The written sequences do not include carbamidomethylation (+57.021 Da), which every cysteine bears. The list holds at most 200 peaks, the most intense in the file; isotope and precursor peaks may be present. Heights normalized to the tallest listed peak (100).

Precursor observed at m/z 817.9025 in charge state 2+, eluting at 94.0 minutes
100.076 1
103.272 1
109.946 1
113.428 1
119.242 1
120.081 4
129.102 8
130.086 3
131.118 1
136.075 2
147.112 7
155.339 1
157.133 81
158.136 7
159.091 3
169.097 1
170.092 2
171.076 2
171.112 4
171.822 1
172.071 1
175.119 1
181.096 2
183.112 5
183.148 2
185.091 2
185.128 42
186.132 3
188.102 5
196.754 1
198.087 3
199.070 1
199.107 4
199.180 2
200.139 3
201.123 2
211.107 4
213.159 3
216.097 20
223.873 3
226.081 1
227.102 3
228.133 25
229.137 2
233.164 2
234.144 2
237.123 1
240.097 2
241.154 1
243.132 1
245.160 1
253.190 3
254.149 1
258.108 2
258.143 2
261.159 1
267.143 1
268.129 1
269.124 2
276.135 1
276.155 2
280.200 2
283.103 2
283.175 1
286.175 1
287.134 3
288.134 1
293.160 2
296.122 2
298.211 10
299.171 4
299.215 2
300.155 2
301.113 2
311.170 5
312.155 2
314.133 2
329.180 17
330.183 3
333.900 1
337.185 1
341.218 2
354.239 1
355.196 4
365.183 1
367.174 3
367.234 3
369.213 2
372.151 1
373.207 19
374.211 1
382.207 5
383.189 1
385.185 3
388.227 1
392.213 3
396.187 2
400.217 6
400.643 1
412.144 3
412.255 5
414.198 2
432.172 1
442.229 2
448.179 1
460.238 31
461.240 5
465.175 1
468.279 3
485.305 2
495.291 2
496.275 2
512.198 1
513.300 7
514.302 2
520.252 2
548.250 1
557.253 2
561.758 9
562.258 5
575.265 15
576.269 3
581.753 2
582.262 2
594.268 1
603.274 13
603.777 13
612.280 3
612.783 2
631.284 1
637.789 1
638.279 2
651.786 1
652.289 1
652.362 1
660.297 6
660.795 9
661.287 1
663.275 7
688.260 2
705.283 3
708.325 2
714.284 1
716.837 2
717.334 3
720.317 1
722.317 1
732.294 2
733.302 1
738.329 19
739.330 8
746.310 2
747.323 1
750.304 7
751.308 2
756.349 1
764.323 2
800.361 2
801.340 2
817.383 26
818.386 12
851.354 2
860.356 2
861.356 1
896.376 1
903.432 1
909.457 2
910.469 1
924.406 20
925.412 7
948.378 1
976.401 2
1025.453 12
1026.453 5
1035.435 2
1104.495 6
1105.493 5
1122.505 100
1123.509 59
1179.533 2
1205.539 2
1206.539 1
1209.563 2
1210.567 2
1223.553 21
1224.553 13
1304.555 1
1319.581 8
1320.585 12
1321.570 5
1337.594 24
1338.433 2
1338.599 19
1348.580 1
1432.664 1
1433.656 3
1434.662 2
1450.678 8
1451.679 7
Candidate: AIINTPTWYDSPEK
Probability: 99%
Close rivals: none
Chemical formula: C75H111N17O24
Calculated mass: 1633.7988 Da
Matched intensity: 78%
Precursor neutral mass: 1633.790 Da
Peak identities:
y1: 147.11
y2: 276.16
y3: 373.21
y4: 460.24
y5: 575.27
y6: 738.33
y7: 924.41
y8: 1025.45
y9: 1122.51
y9++: 561.76
y10: 1223.55
y10++: 612.28
y11: 1337.59
y12: 1450.68
b2: 185.13
b3: 298.21
b4: 412.26
b5: 513.30
y1-H2O: 129.10
y1-NH3: 130.09
y2-H2O: 258.14
y3-H2O: 355.20
y4-H2O: 442.23
y5-H2O: 557.25
y6-H2O: 720.32
y9-H2O: 1104.50
y10-H2O: 1205.54
y10-H2O++: 603.27
y11-H2O: 1319.58
y11-H2O++: 660.30
y12-H2O: 1432.66
y12-NH3: 1433.66
y12-H2O++: 716.84
y12-NH3++: 717.33
b3-H2O: 280.20
b5-H2O: 495.29
b5-NH3: 496.28
a2: 157.13
a5: 485.31
internal TP-CO: 171.11
internal TP-H2O: 181.10
internal SP: 185.09
internal NT-CO: 188.10
internal NT-H2O: 198.09
internal TP: 199.11
internal IN-CO: 200.14
internal NT: 216.10
internal PE: 227.10
internal IN: 228.13
internal TW: 288.13
internal SPE-H2O: 296.12
internal TPT: 300.16
internal INT-H2O: 311.17
internal SPE: 314.13
internal INT: 329.18
internal IIN: 341.22
internal PTW-H2O: 367.17
internal PTW: 385.19
internal NTPT: 414.20
internal WYD: 465.18
internal PTWY: 548.25
internal PTWYD: 663.28
internal PTWYDS: 750.30
Imm-Y: 136.08
Imm-W: 159.09
a2 13C: 158.14
b2 13C: 186.13
internal IN 13C: 229.14
b3 13C: 299.22
internal INT 13C: 330.18
y3 13C: 374.21
y4 13C: 461.24
b5 13C: 514.30
y9++ 13C: 562.26
y5 13C: 576.27
y10-H2O++ 13C: 603.78
y10++ 13C: 612.78
y11-H2O++ 13C: 660.80
y6 13C: 739.33
internal PTWYDS 13C: 751.31
y7 13C: 925.41
y8 13C: 1026.45
y9-H2O 13C: 1105.49
y9 13C: 1123.51
y10-H2O 13C: 1206.54
y10 13C: 1224.55
y11-H2O 13C: 1320.59
y11 13C: 1338.60
y12-NH3 13C: 1434.66
y12 13C: 1451.68

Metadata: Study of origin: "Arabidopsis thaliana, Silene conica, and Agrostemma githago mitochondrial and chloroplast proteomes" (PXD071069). Experimental condition: organism: Arabidopsis thaliana; strain: Col-0; material: purified chloroplasts from rosette leaves; time: about 9 weeks after sowing; medium: potting mix, short day (10 h light); extract: PreOmics iST lysis, S-trap tryptic digest. Protease used: trypsin. For these measurements the instrument was Q Exactive HF and fragmentation was done by HCD.